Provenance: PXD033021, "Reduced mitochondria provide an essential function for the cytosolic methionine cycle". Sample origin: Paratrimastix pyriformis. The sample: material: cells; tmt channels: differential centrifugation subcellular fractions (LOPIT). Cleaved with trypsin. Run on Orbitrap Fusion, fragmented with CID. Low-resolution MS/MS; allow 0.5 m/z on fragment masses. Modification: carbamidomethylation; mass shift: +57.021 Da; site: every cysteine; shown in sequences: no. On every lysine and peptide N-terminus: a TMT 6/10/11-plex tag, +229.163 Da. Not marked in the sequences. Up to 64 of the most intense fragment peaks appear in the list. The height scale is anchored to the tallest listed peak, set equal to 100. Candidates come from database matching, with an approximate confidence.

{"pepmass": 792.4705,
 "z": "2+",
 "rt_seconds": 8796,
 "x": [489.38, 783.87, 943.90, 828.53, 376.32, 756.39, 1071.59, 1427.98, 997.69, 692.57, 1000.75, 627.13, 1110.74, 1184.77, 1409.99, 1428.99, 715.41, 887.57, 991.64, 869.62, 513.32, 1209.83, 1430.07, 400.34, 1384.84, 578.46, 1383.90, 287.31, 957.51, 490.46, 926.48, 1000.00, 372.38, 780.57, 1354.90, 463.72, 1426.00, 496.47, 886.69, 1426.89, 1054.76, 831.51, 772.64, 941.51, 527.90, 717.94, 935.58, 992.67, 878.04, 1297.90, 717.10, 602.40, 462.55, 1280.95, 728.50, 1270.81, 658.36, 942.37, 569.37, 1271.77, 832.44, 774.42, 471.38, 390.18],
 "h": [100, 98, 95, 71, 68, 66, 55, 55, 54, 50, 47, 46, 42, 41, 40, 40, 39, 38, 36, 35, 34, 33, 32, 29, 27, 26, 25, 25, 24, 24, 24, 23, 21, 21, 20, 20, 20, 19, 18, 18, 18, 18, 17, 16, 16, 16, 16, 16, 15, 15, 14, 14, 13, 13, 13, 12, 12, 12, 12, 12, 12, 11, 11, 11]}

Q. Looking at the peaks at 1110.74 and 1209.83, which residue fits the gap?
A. Subtraction gives 99.09, which matches the residue mass of valine (V) (99.07).

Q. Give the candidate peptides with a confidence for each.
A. GLLNELGALVAER
How sure: 99%

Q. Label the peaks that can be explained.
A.
y6+	658.36
y7+ +G	715.41
y8+ +L	828.53
y9+ +E	957.51
y10+ +N	1071.59
y11+ +L	1184.77
y12+ +L	1297.90
b1+ +G	287.31
b2+ +L	400.34
b3+ +L	513.32
b5+ +NE	756.39
b6+ +L	869.62
b7+ +G	926.48
b8+ +A	997.69
b9+ +L	1110.74
b10+ +V	1209.83
b11+ +A	1280.95
b12+ +E	1409.99
y5-H2O+	569.37
a2+	372.38
a5+	728.50
parent-H2O++	783.87

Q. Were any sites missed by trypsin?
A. It has none.